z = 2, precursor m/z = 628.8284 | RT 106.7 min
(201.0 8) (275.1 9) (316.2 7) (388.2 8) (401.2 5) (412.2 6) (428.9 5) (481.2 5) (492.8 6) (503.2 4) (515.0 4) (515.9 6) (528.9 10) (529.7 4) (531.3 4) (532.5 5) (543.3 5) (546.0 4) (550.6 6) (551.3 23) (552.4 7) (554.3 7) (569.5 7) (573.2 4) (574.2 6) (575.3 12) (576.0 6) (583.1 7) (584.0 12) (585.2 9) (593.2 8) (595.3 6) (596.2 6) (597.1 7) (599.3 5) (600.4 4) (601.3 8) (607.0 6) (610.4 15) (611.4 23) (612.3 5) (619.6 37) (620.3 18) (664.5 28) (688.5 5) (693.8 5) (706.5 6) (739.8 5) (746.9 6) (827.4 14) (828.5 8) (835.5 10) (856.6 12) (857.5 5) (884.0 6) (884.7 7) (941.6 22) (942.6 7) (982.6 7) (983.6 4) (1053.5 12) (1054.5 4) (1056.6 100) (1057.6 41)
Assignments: 201.0 (b(2)) | 275.1 (y(3)) | 316.2 (b(3)) | 388.2 (y(4)) | 412.2 (b(5)-18) | 528.9 (y(10)^2) | 551.3 (y(5)) | 552.4 (y(5) isotope) | 575.3 (b(6)-18) | 593.2 (b(6)) | 619.6 (p-18^2) | 664.5 (y(6)) | 706.5 (b(7)) | 827.4 (y(7)) | 828.5 (y(7) isotope) | 941.6 (y(9)) | 942.6 (y(9) isotope) | 982.6 (b(9)) | 983.6 (b(9) isotope) | 1053.5 (b(10)) | 1054.5 (b(10) isotope) | 1056.6 (y(10)) | 1057.6 (y(10) isotope)
Rank 1: SLDGGYIYIAGK - 80%; else SLDGGYLYIAGK - 15%
I/L variants: identical fragment masses.

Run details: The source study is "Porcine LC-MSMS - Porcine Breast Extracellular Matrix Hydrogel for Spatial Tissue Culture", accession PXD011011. organism=Sus scrofa domesticus. Sample conditions: material: decellularized breast fatty tissue extracellular matrix. The proteins had been digested by trypsin. For these measurements the instrument was LTQ Orbitrap Elite. Fragment masses are of low resolution, good to about 0.5 m/z.